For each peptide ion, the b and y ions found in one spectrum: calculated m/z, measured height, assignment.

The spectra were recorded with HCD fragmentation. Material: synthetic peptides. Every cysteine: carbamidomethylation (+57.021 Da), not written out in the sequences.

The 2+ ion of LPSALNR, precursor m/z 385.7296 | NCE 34
	657.368|31 [y6]
	560.315|100 [y5]
	473.283|26 [y4]
	402.246|9 [y3]
	369.213|1 [b4]
	329.188|25 [y6^2+]
	298.176|1 [b3]
	289.162|5 [y2]
	211.144|4 [b2]
	175.119|32 [y1]

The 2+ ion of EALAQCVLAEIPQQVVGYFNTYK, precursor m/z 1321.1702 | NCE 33
	1869.974|19 [y16]
	1756.891|9 [y15]
	1685.853|19 [y14]
	1556.811|21 [y13]
	1443.727|100 [y12]
	1218.615|6 [y10]
	1090.557|21 [y9]
	1085.530|8 [b10]
	991.488|33 [y8]
	956.487|7 [b9]
	892.420|67 [y7]
	885.450|10 [b8]
	835.398|12 [y6]
	772.366|16 [b7]
	673.297|9 [b6]
	672.335|24 [y5]
	525.267|13 [y4]
	513.267|8 [b5]
	411.224|10 [y3]
	385.208|13 [b4]
	314.171|23 [b3]
	310.176|7 [y2]
	201.087|16 [b2]
	147.113|6 [y1]

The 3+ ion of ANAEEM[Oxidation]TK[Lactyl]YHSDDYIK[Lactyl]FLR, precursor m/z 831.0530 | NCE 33
	1528.743|35 [y11]
	1365.680|74 [y10]
	1228.621|86 [y9]
	1153.536|13 [y17^2+]
	1141.589|29 [y8]
	1118.017|8 [y16^2+]
	1053.496|21 [y15^2+]
	1026.562|29 [y7]
	988.975|16 [y14^2+]
	915.457|28 [y13^2+]
	911.535|48 [y6]
	864.933|24 [y12^2+]
	764.875|13 [y11^2+]
	748.472|23 [y5]
	683.344|29 [y10^2+]
	635.388|57 [y4]
	515.210|3 [b5]
	435.271|34 [y3]
	386.167|7 [b4]
	374.739|4 [y5^2+]
	288.203|15 [y2]
	257.124|32 [b3]
	186.087|100 [b2]
	175.119|51 [y1]

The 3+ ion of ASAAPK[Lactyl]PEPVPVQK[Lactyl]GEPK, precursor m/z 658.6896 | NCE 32
	1376.742|3 [y12]
	1344.716|1 [b13]
	1279.689|1 [y11]
	1150.647|11 [y10]
	1117.589|1 [b11]
	1020.536|12 [b10]
	954.525|100 [y8]
	914.478|2 [b17^2+]
	857.473|10 [y7]
	824.415|36 [b8]
	788.933|1 [y13^2+]
	758.404|16 [y6]
	688.875|2 [y12^2+]
	640.348|14 [y11^2+]
	630.346|10 [y5]
	598.320|36 [b6]
	575.827|6 [y10^2+]
	477.766|77 [y8^2+]
	412.711|4 [b8^2+]
	398.203|5 [b5]
	373.208|1 [y3]
	348.190|16 [b7^2+]
	301.151|33 [b4]
	299.663|8 [b6^2+]
	244.166|34 [y2]
	230.114|33 [b3]
	187.108|4 [y3^2+]
	159.076|19 [b2]
	147.113|28 [y1]

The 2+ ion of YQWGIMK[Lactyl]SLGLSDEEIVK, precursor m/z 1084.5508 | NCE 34
	1690.893|32 [y15]
	1520.788|46 [y13]
	1389.747|48 [y12]
	1189.631|70 [y11]
	1102.599|26 [y10]
	989.515|58 [y9]
	819.409|40 [y7]
	617.350|25 [y5]
	535.230|51 [b4]
	292.129|100 [b2]
	246.181|34 [y2]
	147.113|57 [y1]

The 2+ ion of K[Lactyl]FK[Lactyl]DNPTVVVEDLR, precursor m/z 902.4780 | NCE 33
	1603.833|8 [y13]
	1456.764|33 [y12]
	1256.648|46 [y11]
	1141.621|41 [y10]
	1027.578|100 [y9]
	930.525|10 [y8]
	829.478|17 [y7]
	777.378|6 [b5]
	730.409|45 [y6]
	663.335|12 [b4]
	631.341|24 [y5]
	571.314|5 [y10^2+]
	548.308|39 [b3]
	532.273|13 [y4]
	403.230|11 [y3]
	348.192|29 [b2]
	288.203|65 [y2]
	175.119|47 [y1]

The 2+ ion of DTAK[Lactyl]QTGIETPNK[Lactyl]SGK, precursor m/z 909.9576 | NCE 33
	1615.781|17 [b14]
	1331.680|21 [y12]
	1203.622|52 [y11]
	1102.574|47 [y10]
	1045.552|14 [y9]
	932.468|32 [y8]
	887.447|17 [b8]
	803.426|42 [y7]
	774.363|8 [b7]
	717.341|6 [b6]
	702.378|100 [y6]
	616.294|5 [b5]
	605.325|7 [y5]
	491.282|16 [y4]
	488.235|27 [b4]
	444.227|5 [b8^2+]
	291.166|20 [y3]
	288.119|7 [b3]
	217.082|12 [b2]
	204.134|14 [y2]
	147.113|6 [y1]

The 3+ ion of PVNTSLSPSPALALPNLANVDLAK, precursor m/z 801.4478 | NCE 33
	1351.794|1 [y13]
	1348.747|2 [b14]
	1238.710|6 [y12]
	1235.663|8 [b13]
	1167.673|9 [y11]
	1164.626|4 [b12]
	1103.608|2 [y22^2+]
	1054.589|100 [y10]
	1051.542|38 [b11]
	957.536|10 [y9]
	883.452|13 [b9]
	843.493|9 [y8]
	730.409|13 [y7]
	699.367|13 [b7]
	659.372|11 [y6]
	612.335|10 [b6]
	584.340|3 [y11^2+]
	545.329|4 [y5]
	527.798|16 [y10^2+]
	499.251|4 [b5]
	479.272|1 [y9^2+]
	446.261|6 [y4]
	412.219|5 [b4]
	331.234|4 [y3]
	311.171|10 [b3]
	218.150|4 [y2]
	197.128|5 [b2]
	147.113|7 [y1]

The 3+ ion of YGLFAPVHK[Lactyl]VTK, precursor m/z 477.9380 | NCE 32
	1098.631|9 [y9]
	951.562|20 [y8]
	880.525|71 [y7]
	783.472|18 [y6]
	748.403|1 [b7]
	684.404|27 [y5]
	649.334|1 [b6]
	643.351|1 [b11^2+]
	634.872|23 [y11^2+]
	606.361|6 [y10^2+]
	552.282|7 [b5]
	549.819|30 [y9^2+]
	547.345|19 [y4]
	543.293|1 [b9^2+]
	481.245|2 [b4]
	476.285|34 [y8^2+]
	440.766|100 [y7^2+]
	392.240|4 [y6^2+]
	347.229|2 [y3]
	342.706|11 [y5^2+]
	334.176|14 [b3]
	248.160|13 [y2]
	221.092|50 [b2]
	147.113|35 [y1]

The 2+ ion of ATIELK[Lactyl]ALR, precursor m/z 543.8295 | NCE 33
	1015.615|3 [y8]
	914.567|47 [y7]
	801.483|100 [y6]
	672.440|62 [y5]
	559.356|36 [y4]
	528.303|1 [b5]
	457.787|3 [y7^2+]
	415.219|5 [b4]
	359.240|20 [y3]
	336.724|4 [y5^2+]
	288.203|10 [y2]
	286.176|3 [b3]
	280.182|1 [y4^2+]
	175.119|20 [y1]
	173.092|14 [b2]

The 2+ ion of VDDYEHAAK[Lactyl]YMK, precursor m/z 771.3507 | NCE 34
	1327.599|11 [y10]
	1264.548|32 [b10]
	1212.572|11 [y9]
	1101.485|60 [b9]
	1049.508|39 [y8]
	920.466|100 [y7]
	901.369|55 [b8]
	830.332|44 [b7]
	783.407|91 [y6]
	759.294|32 [b6]
	721.816|32 [y11^2+]
	712.370|52 [y5]
	664.303|23 [y10^2+]
	641.333|36 [y4]
	622.235|12 [b5]
	606.790|14 [y9^2+]
	525.258|11 [y8^2+]
	460.737|38 [y7^2+]
	441.217|52 [y3]
	330.130|78 [b3]
	278.153|63 [y2]
	215.103|36 [b2]
	147.113|92 [y1]